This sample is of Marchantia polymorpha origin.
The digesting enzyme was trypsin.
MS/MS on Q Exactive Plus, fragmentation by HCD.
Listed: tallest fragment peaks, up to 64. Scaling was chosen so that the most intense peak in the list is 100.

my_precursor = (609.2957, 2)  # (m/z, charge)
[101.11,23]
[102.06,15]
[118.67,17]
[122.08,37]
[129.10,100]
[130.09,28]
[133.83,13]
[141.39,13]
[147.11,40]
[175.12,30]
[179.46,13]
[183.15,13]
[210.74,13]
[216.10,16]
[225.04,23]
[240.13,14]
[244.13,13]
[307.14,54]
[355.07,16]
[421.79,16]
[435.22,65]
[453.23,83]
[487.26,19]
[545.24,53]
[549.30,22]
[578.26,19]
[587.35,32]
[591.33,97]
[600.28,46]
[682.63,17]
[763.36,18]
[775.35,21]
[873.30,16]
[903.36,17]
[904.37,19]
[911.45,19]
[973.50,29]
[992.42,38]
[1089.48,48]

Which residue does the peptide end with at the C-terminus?
That is lysine (K).

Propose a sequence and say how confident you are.
KPAEDVAAEC[+57.0215]K
Estimated probability: 99%
Other contenders: -

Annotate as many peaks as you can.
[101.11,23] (a1)
[102.06,15] (E immonium)
[118.67,17] (?)
[122.08,37] (?)
[129.10,100] (y1-H2O)
[130.09,28] (y1-NH3)
[133.83,13] (?)
[141.39,13] (?)
[147.11,40] (y1)
[175.12,30] (?)
[179.46,13] (?)
[183.15,13] (?)
[210.74,13] (?)
[216.10,16] (?)
[225.04,23] (?)
[240.13,14] (?)
[244.13,13] (?)
[307.14,54] (y2)
[355.07,16] (?)
[421.79,16] (?)
[435.22,65] (?)
[453.23,83] (?)
[487.26,19] (?)
[545.24,53] (y10++)
[549.30,22] (?)
[578.26,19] (y5)
[587.35,32] (?)
[591.33,97] (?)
[600.28,46] (precursor-H2O++)
[682.63,17] (?)
[763.36,18] (?)
[775.35,21] (?)
[873.30,16] (?)
[903.36,17] (?)
[904.37,19] (y8-NH3)
[911.45,19] (b9)
[973.50,29] (?)
[992.42,38] (y9)
[1089.48,48] (y10)